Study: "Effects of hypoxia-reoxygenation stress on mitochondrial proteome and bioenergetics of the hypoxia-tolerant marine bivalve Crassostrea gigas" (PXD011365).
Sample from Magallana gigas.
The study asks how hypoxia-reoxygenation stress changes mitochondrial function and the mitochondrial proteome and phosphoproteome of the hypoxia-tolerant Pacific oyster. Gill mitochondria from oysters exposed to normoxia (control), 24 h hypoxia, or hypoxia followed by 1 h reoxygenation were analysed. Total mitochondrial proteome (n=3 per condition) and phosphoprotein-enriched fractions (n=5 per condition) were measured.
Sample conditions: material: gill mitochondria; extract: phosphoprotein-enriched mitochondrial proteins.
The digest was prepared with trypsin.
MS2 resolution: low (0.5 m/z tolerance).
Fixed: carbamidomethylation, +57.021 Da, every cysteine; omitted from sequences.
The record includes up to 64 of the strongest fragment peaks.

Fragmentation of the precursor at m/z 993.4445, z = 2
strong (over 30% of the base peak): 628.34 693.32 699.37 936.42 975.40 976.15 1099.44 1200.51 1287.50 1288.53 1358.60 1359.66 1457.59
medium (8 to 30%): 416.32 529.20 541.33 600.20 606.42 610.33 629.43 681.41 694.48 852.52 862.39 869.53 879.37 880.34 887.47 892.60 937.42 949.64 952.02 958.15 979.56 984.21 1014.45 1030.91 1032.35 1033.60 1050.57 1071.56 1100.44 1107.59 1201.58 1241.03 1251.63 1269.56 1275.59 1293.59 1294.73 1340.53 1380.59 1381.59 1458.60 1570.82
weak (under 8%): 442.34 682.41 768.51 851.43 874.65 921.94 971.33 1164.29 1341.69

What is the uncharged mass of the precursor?
A neutral mass of 1984.874 Da follows from (m/z − 1.00728) × 2.

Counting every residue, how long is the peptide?
Residues: 18.

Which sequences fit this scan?
SPCALVASTYGWSGNMER
Confidence in the match: firm

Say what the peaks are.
{"529.20": "b_5", "541.33": "y_9-18^2+", "610.33": "b_6-18", "628.34": "b_6", "629.43": "b_6 isotope", "681.41": "b_7-18", "682.41": "b_7-18 isotope", "693.32": "y_6", "694.48": "y_6 isotope", "699.37": "b_7", "768.51": "b_8-18", "862.39": "y_7-17", "879.37": "y_7", "880.34": "y_7 isotope", "887.47": "b_9", "936.42": "y_8", "937.42": "y_8 isotope", "1050.57": "b_10", "1099.44": "y_9", "1100.44": "y_9 isotope", "1107.59": "b_11", "1200.51": "y_10", "1201.58": "y_10 isotope", "1269.56": "y_11-18", "1275.59": "b_12-18", "1287.50": "y_11", "1288.53": "y_11 isotope", "1293.59": "b_12", "1294.73": "b_12 isotope", "1340.53": "y_12-18", "1341.69": "y_12-18 isotope", "1358.60": "y_12", "1359.66": "y_12 isotope", "1380.59": "b_13", "1381.59": "b_13 isotope", "1457.59": "y_13", "1458.60": "y_13 isotope", "1570.82": "y_14"}

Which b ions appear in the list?
b5, b6, b7, b9, b10, b11, b12 and b13.